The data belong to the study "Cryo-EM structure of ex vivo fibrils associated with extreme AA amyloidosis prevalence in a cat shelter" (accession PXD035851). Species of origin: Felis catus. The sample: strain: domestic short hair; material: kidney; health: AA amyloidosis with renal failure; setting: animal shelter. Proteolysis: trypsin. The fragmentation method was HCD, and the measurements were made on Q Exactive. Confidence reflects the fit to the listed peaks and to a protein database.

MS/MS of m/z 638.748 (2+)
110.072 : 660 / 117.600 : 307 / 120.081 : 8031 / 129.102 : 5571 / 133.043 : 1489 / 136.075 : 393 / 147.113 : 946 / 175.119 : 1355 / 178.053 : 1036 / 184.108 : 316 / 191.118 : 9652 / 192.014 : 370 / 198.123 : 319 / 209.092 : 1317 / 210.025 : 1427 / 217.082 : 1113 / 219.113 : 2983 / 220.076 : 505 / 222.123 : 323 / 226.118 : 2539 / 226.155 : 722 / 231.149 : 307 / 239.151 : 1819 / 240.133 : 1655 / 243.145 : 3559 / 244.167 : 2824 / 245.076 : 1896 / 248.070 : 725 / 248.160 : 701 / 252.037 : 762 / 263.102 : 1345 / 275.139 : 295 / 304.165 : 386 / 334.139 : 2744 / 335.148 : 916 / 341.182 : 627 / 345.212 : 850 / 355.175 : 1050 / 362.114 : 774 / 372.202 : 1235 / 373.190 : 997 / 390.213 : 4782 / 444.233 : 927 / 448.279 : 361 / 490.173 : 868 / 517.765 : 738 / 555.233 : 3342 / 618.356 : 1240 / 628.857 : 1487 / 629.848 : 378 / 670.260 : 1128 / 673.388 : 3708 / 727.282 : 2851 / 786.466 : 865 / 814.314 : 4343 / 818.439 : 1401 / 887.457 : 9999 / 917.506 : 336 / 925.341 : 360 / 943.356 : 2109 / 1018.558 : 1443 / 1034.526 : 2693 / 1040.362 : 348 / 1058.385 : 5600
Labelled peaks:
- y1 +R, 175.119
- y2 +C(+57.02), 335.148
- y4 +GY, 555.233
- y5 +D, 670.260
- y6 +G, 727.282
- y7 +S, 814.314
- y8 +E, 943.356
- y9 +D, 1058.385
- b2 +AF, 219.113
- b3 +D, 334.139
- y8-18, 925.341
- a2, 191.118
- immonium F, 120.081
- immonium C(cam), 133.043
- immonium Y, 136.075
Hits:
  AFDESGDGYC(+57.02)R	high
Mods: carbamidomethylation on C10
Intensity explained: 40%
Backbone bonds with an ion: 8 of 10
Organism: Felis catus
Measured neutral mass: 1275.481 Da